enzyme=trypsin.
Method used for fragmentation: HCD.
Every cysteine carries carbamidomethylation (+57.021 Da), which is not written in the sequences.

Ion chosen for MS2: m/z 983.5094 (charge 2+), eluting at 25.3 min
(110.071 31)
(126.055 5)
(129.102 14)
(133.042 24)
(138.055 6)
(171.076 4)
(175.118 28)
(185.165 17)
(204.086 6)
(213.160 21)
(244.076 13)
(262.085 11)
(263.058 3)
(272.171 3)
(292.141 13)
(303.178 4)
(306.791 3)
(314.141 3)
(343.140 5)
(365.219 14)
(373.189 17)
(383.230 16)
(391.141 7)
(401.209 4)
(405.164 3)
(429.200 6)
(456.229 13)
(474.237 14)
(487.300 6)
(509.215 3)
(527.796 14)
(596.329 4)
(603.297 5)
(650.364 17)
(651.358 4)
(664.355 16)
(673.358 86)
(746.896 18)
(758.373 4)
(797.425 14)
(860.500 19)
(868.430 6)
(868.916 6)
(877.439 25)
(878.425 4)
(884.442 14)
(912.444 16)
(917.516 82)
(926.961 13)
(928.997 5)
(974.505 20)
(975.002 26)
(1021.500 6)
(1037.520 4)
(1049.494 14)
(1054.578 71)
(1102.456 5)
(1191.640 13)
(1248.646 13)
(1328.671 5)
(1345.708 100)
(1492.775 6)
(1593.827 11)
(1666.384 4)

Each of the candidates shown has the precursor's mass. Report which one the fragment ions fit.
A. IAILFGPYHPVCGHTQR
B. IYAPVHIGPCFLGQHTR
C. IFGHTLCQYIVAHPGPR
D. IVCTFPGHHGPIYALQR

The answer is D, IVCTFPGHHGPIYALQR.

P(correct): 0.99
Matched peaks: y(1) 175.118 | y(2) 303.178 | y(4) 487.300 | y(5) 650.364 | y(7) 860.500 | y(8) 917.516 | y(9) 1054.578 | y(9)++ 527.796 | y(10) 1191.640 | y(10)++ 596.329 | y(11) 1248.646 | y(12) 1345.708 | y(12)++ 673.358 | y(13) 1492.775 | y(13)++ 746.896 | y(14) 1593.827 | y(14)++ 797.425 | y(15)++ 877.439 | y(16)++ 926.961 | b(2) 213.160 | b(3) 373.189 | b(4) 474.237 | b(8) 912.444 | b(9) 1049.494 | y(12)-NH3 1328.671 | y(15)-H2O++ 868.430 | y(15)-NH3++ 868.916 | b(4)-H2O 456.229 | b(5)-H2O 603.297 | a(2) 185.165 | a(8) 884.442 | a(9) 1021.500 | prec-H2O++ 974.505 | prec-NH3++ 975.002 | CT-H2O internal 244.076 | CT internal 262.085 | PGH internal 292.141 | PGHH internal 429.200 | imm. H 110.071 | imm. C(cam) 133.042